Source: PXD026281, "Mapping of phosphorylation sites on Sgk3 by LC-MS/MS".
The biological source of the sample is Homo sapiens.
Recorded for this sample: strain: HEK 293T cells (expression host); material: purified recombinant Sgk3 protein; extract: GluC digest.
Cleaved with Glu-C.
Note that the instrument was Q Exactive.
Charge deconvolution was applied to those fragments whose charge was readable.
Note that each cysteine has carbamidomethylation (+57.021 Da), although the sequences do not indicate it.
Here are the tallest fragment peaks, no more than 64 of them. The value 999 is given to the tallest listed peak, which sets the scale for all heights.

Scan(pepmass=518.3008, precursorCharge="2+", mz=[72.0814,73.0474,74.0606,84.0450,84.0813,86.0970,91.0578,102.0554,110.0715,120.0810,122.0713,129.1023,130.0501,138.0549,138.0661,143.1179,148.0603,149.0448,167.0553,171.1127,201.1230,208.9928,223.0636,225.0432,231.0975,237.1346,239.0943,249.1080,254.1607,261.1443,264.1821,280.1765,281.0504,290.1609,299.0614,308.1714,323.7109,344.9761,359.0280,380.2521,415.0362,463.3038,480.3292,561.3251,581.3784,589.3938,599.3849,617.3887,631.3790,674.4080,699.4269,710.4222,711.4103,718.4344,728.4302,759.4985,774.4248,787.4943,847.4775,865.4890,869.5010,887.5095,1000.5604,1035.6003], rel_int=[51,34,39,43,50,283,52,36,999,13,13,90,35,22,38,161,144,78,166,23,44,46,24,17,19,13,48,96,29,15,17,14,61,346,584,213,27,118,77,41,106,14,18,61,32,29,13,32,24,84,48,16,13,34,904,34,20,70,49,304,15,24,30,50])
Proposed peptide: GLHPRIITE
How sure: 99%
Mods: none | Elemental formula: C46H78N14O13 | Theoretical neutral mass: 1034.5873 Da | Precursor error: -0.2 ppm | Backbone bonds with an ion: 7 of 8 | Source protein: T-complex protein 1 subunit zeta (CCT6A, P40227) | Taxon: Homo sapiens | Residues whose order the peaks leave open: G1-L2
Matched peaks:
imm(T)	74.0606
imm(E-H2O)	84.0450
imm(L/I)	86.0970
imm(E)	102.0554
imm(H)	110.0715
y1-H2O	130.0501
a2	143.1179
y1	148.0603
b2	171.1127
y2-H2O	231.0975
y2	249.1080
int PR	254.1607
a3	280.1765
b3-H2O	290.1609
b3	308.1714
int PRII	480.3292
b5	561.3251
int PRIIT	581.3784
y5	631.3790
b6	674.4080
y6-H2O	710.4222
y6-NH3	711.4103
y6	728.4302
a7	759.4985
b7	787.4943
y7-H2O	847.4775
y7	865.4890
p	1035.6003